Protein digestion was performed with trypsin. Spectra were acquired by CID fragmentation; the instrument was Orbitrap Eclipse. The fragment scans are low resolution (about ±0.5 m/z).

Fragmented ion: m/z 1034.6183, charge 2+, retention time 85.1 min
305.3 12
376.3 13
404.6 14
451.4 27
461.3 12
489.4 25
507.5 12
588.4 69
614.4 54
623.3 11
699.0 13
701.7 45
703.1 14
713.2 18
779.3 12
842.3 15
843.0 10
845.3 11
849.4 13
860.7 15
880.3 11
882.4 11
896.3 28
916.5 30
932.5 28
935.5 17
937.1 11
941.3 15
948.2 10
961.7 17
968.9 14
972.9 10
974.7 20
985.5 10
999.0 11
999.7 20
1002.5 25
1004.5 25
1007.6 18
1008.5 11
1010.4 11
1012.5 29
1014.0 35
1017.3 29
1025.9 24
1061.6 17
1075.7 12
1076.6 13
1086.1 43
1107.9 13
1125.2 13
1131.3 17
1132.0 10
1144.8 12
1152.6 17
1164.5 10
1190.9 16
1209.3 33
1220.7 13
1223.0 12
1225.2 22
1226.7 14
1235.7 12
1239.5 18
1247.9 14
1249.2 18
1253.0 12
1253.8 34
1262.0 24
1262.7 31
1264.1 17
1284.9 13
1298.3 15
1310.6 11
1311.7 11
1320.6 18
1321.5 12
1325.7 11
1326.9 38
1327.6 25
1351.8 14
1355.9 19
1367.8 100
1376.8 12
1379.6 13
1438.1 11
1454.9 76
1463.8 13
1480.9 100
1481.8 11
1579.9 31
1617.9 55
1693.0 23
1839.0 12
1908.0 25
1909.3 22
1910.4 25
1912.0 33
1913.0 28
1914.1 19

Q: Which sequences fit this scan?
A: (+304.21)-ALVINTNPVEVYK(+304.21)
P(correct): 99%
Lower-ranked matches: none in contention

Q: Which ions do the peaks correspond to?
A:
| m/z | ion |
|---|---|
| 451.4 | y1 |
| 614.4 | y2 |
| 1152.6 | y7 |
| 1253.8 | y8 |
| 1367.8 | y9 |
| 1480.9 | y10 |
| 1579.9 | y11 |
| 1693.0 | y12 |
| 376.3 | b1 |
| 489.4 | b2 |
| 588.4 | b3 |
| 701.7 | b4 |
| 916.5 | b6 |
| 1226.7 | b9 |
| 1355.9 | b10 |
| 1454.9 | b11 |
| 1617.9 | b12 |
| 1235.7 | y8-18 |
| 1463.8 | y10-17 |
| 461.3 | a2 |
| 1025.9 | parent-18^2+ |
| 1481.8 | y10 iso1 |

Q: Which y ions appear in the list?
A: y1, y2, y7, y8, y9, y10, y11 and y12.

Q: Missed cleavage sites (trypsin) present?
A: Missed sites: 0.

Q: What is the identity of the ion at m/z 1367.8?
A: Ion: y9. m/z: 1367.8. Corresponds to the last 9 residues (NTNPVEVYK), charge 1+.